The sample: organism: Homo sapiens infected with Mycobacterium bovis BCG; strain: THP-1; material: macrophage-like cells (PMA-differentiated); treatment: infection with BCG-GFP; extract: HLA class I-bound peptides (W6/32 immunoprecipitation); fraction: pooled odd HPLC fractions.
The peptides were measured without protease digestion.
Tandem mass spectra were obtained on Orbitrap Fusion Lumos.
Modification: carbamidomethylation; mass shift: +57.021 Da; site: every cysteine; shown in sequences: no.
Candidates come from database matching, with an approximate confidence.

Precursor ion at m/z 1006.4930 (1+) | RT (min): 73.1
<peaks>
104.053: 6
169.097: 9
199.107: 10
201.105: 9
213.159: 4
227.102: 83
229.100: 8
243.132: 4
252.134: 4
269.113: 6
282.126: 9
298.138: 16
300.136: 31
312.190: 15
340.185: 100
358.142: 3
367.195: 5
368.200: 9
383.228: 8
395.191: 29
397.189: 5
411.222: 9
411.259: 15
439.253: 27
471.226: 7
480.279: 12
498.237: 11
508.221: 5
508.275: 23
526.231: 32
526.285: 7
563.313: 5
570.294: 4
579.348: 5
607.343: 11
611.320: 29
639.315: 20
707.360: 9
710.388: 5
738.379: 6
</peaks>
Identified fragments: M immonium at 104.053, a2 at 201.105, b2 at 229.100, y2 at 269.113, int(APE) at 298.138, b3 at 300.136, int(PEI) at 340.185, int(PAPE) at 395.191, b4 at 397.189, int(APEI) at 411.222, int(PEIV) at 439.253, a5 at 498.237, b5-H2O at 508.221, int(PAPEI) at 508.275, b5 at 526.231, int(PEIVS) at 526.285, int(PAPEIV) at 607.343, a6 at 611.320, b6 at 639.315, y6 at 707.360, a7 at 710.388, b7 at 738.379
Putative IDs:
- MPAPEIVSY [secure]
Modified residues: none
Formula: C46H71N9O14S
Theoretical neutral mass: 1005.4841 Da
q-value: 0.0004
Protein match: Zinc finger and BTB domain-containing protein 43 (ZBTB43, O43298)
Location: 95-103
Measured neutral mass: 1005.486 Da
Order not shown by the fragments: M1-P2, S8-Y9